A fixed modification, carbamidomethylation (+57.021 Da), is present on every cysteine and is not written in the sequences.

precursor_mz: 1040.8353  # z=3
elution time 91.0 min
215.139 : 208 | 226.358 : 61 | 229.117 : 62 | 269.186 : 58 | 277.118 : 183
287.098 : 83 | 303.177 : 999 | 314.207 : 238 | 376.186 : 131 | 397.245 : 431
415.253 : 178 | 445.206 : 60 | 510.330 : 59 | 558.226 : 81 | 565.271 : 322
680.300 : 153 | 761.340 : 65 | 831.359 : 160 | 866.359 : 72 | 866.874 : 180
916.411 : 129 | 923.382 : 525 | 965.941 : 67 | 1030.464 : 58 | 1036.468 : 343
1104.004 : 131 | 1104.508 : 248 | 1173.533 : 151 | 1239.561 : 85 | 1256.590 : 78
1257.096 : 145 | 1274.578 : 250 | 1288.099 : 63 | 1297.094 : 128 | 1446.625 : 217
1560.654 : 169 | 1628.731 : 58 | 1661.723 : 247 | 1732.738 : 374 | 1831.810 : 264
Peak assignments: 303.177 is y2, 565.271 is y4, 680.300 is y5, 866.359 is y7, 923.382 is y8, 1036.468 is y9, 1173.533 is y10, 1274.578 is y11, 1446.625 is y13, 1560.654 is y14, 1661.723 is y15, 831.359 is y15++, 1732.738 is y16, 866.874 is y16++, 1831.810 is y17, 916.411 is y17++, 965.941 is y18++, 1030.464 is y19++, 1104.004 is y20++, 1239.561 is y23++, 1297.094 is y24++, 314.207 is b3, 415.253 is b4, 397.245 is b4-H2O, 510.330 is b5-H2O, 215.139 is LT internal, 229.117 is ID internal, 277.118 is FE internal, 287.098 is NGD internal, 376.186 is VFE internal, 1104.508 is y20++ isotope
Candidates: {"SLLTIDN(deam)GVFEVVATNGDTHLGGEDFDQR": "medium, 70%", "SLLTIDNGVFEVVATNGDTHLGGEDFDQR via the M+1 peak": "very low, 15%"}
Deamidation and a 13C precursor both add about 1 Da.
Protein: Endoplasmic reticulum chaperone BiP (HSPA5, P11021) | Protein positions: 233-261

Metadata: Sample origin: Homo sapiens. Sample conditions: clinical group: rheumatoid arthritis; material: CD8+ T cells; method: LC-MS/MS Q Exactive. MS2 fragmentation method: HCD.